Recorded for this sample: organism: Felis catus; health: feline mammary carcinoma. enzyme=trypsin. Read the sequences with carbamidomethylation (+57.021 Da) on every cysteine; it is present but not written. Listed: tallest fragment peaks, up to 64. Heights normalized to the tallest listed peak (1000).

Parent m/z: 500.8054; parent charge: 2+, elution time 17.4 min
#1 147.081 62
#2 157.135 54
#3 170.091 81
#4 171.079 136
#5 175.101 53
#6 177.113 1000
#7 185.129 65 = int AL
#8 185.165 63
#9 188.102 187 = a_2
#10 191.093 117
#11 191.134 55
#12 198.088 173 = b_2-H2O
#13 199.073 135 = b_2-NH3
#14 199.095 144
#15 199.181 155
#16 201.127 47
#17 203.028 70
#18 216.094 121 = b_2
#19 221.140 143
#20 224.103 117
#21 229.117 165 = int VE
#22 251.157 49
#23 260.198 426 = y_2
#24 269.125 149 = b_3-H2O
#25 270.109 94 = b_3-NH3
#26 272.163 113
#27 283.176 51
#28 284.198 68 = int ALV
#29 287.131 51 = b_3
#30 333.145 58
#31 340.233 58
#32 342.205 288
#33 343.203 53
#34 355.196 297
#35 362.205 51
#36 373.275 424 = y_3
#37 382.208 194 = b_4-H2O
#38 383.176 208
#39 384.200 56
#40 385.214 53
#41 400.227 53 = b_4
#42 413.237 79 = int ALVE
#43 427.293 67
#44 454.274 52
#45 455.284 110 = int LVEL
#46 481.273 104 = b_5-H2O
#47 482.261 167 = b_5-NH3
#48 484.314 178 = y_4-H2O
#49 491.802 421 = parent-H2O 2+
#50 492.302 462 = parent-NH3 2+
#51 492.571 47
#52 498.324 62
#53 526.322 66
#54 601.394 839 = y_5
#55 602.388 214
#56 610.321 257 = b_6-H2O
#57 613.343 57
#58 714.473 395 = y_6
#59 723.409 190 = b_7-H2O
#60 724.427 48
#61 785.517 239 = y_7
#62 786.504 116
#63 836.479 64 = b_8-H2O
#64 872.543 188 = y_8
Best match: QSALVELLK
How sure: 0.99
Modified residues: none; Mass error: -0.2 ppm; Order taken from the database: V5-E6, L8-K9